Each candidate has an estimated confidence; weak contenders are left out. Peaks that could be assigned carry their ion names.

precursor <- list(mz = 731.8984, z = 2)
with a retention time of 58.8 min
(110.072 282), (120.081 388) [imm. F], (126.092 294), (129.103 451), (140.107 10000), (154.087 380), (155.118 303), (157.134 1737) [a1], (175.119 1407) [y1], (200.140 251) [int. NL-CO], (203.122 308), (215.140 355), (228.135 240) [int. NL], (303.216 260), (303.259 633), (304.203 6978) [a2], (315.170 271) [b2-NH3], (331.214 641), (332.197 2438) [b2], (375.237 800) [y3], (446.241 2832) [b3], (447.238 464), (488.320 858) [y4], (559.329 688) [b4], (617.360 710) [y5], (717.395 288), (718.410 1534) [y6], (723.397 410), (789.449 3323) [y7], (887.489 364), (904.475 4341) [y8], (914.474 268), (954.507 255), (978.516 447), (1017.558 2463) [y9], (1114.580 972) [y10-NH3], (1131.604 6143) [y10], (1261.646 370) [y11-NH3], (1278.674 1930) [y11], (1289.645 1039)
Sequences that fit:
  K[+56.0262]FNLDATELSIR, probability 90%
Modifications: propionylation on K1; Elemental formula: C65H107N17O21; Monoisotopic mass: 1461.7827 Da; Precursor error: -0.3 ppm; Share of listed intensity explained: 70%; Backbone bonds with an ion: 10 of 11; Source protein: Syntaxin-6 (STX6, O43752); Residues: 77-88; Species: Homo sapiens; Precursor neutral mass: 1461.782 Da; Residues the ladder does not order: S10-I11

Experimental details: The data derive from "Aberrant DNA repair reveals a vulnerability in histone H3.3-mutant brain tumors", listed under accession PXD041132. Species sampled: Homo sapiens. Sample details: strain: U2OS; material: cells (histone gel bands from total extract). The protein sample was treated with trypsin for digestion. Setup: Q Exactive HF, HCD.